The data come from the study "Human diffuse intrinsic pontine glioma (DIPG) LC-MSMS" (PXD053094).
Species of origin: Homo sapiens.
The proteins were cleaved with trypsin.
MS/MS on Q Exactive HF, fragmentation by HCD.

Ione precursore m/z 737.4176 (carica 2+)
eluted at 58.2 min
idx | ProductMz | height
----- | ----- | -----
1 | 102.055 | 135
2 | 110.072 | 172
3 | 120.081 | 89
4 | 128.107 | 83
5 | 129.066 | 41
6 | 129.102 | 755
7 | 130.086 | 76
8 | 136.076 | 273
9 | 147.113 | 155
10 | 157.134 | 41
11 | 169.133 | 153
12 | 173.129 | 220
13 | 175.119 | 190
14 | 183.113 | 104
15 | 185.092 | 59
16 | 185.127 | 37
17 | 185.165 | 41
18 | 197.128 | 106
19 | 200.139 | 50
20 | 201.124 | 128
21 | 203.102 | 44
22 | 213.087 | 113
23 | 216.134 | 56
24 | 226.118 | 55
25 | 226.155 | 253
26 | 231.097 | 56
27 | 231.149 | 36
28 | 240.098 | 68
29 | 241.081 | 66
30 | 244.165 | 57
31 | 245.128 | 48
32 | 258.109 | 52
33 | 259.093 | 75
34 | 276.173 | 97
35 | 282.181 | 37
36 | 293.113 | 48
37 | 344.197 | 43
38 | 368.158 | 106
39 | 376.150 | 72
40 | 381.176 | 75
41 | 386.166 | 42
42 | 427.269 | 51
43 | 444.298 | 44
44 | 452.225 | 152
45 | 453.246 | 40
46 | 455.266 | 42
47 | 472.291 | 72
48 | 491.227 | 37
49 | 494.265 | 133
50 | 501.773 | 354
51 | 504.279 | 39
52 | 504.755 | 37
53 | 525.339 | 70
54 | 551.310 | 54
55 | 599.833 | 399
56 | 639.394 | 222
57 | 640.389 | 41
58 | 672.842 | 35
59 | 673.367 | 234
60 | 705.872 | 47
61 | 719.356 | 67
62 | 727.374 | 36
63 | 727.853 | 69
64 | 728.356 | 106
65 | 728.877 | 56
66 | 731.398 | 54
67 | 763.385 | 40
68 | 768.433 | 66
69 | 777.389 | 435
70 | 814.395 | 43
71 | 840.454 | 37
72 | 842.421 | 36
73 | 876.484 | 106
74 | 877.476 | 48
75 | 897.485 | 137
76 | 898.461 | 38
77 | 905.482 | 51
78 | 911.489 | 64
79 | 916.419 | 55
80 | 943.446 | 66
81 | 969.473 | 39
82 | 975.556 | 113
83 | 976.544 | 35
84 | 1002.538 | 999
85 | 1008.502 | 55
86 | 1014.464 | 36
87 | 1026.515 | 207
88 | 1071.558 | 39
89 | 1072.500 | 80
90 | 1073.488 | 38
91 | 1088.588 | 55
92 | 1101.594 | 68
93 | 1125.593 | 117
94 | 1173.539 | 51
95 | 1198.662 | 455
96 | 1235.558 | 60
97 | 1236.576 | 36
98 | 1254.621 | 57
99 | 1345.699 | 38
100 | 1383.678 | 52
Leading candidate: KFPVPKPIDYNR, near certain
PTMs: none | Theoretical neutral mass: 1472.8140 Da | Error: +4.5 ppm | Matched intensity: 38% | Protein: Serine/threonine-protein kinase RIO2 (RIOK2, Q9BVS4) | Observed mass: 1472.821 Da | Residues whose order the peaks leave open: P7-D9, Y10-N11
Annotation: y8 (1002.538) | y10 (1198.662) | y6 (777.389) | y10^2 (599.833) | y8^2 (501.773) | immonium Y (136.076) | y11^2 (673.367) | y1 (175.119) | y3 (452.225) | b2 (276.173) | immonium F (120.081) | b4 (472.291) | y9 (1101.594) | y9^2 (551.310) | y7 (905.482) | a4 (444.298) | int FPV (344.197) | b4-17 (455.266) | y7^2 (453.246)